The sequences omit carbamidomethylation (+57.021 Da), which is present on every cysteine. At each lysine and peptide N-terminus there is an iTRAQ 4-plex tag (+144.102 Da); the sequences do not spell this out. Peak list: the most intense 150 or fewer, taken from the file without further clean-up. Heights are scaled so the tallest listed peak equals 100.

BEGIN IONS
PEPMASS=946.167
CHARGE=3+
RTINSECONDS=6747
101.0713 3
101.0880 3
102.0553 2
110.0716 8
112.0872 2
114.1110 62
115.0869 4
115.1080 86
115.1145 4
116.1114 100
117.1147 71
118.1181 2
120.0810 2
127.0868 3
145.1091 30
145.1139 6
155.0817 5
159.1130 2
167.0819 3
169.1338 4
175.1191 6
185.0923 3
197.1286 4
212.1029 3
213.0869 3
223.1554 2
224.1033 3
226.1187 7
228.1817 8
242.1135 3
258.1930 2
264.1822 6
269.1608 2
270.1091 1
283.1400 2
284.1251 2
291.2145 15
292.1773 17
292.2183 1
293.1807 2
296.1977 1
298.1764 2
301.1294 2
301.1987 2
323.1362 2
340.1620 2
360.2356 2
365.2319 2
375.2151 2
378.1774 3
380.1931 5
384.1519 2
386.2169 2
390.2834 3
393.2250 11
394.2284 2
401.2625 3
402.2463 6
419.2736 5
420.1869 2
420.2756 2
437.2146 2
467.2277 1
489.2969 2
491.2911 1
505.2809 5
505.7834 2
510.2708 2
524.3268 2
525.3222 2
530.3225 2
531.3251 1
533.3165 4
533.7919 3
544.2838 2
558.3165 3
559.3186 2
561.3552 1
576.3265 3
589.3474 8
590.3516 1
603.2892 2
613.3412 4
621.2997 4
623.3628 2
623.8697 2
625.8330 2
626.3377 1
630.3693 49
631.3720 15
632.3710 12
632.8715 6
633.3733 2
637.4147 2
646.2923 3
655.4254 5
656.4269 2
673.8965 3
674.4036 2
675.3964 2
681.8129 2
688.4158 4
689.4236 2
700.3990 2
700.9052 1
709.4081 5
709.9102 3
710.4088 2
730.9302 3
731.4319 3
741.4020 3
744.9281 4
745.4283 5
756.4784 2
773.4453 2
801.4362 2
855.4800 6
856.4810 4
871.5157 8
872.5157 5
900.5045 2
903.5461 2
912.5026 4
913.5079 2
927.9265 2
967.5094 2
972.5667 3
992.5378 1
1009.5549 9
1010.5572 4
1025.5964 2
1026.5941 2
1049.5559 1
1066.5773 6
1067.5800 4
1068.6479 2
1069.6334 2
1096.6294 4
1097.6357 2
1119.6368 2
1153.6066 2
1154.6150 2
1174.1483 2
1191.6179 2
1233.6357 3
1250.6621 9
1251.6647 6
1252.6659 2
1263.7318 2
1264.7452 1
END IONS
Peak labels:
ion	m/z
y1 +K	291.2145
y2 +Q	419.2736
y3 +N	533.3165
y4 +P	630.3693
y6 +PQ	855.4800
y7 +G	912.5026
y8 +P	1009.5549
y8^2+	505.2809
y9 +G	1066.5773
y9^2+	533.7919
y10 +S	1153.6066
y11 +P	1250.6621
y11^2+	625.8330
b1 +F	292.1773
b2 +T	393.2250
b4 +PV	589.3474
b5 +V	688.4158
b7^2+ +SK	524.3268
y2-18	401.2625
y2-17	402.2463
y4-17	613.3412
y5-17	741.4020
y8-17	992.5378
y9-17	1049.5559
y11-17	1233.6357
b2-18	375.2151
b9-98	1263.7318
b11-98^2+	709.4081
b12-98^2+	744.9281
a1	264.1822
a2	365.2319
a4	561.3552
internal PG-28	127.0868
internal PG	155.0817
internal PS-18	167.0819
internal PV-28	169.1338
internal PS	185.0923
internal PV	197.1286
internal PN	212.1029
internal PSG-18	224.1033
internal PQ	226.1187
internal PSG	242.1135
internal GPQ	283.1400
internal PVV	296.1977
internal TPV	298.1764
internal QPN	340.1620
internal SK	360.2356
internal PGPQ	380.1931
internal KF	420.2756
internal PQPN	437.2146
internal PGAPSG	467.2277
internal PVVSK	655.4254
imm(Q)	101.0713
imm(F)	120.0810
whole tag	145.1091
reporter	114.1110
reporter	115.1080
reporter	115.1145
reporter	116.1114
reporter	117.1147
reporter M+1	118.1181
y1 M+1	292.2183
b1 M+1	293.1807
b2 M+1	394.2284
y8^2+ M+1	505.7834
b4 M+1	590.3516
y11^2+ M+1	626.3377
y4 M+1	631.3720
y4 M+2	632.3710
y4 M+3	633.3733
internal PVVSK M+1	656.4269
b5 M+1	689.4236
b11-98^2+ M+1	709.9102
b11-98^2+ M+2	710.4088
b12-98^2+ M+1	745.4283
y6 M+1	856.4810
y7 M+1	913.5079
y8 M+1	1010.5572
y9 M+1	1067.5800
y10 M+1	1154.6150
y11 M+1	1251.6647
y11 M+2	1252.6659
b9-98 M+1	1264.7452
Proposed peptide: FTPVVSKFS[Phospho]PGAPSGPGPQPNQK, probability 95%
Modified residues: phosphorylation on S9
Formula: C118[13C]9H199N31[15N]3O37P
Calculated monoisotopic mass: 2835.4686 Da
Explained intensity: 80%
Bonds covered: 15 of 22
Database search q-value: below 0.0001
Protein match: Zyxin (Zyx, Q62523)
Position in protein: 264-286
Protein's organism: Mus musculus
Order not shown by the fragments: P3-V4, S6-K7, F8-A12, P18-Q19

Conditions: The sample was obtained from Mus musculus. The sample: material: primary astrocytes; extract: singly phosphorylated peptides; fraction: 2. Digestion protease: trypsin. MS/MS acquired on Q Exactive.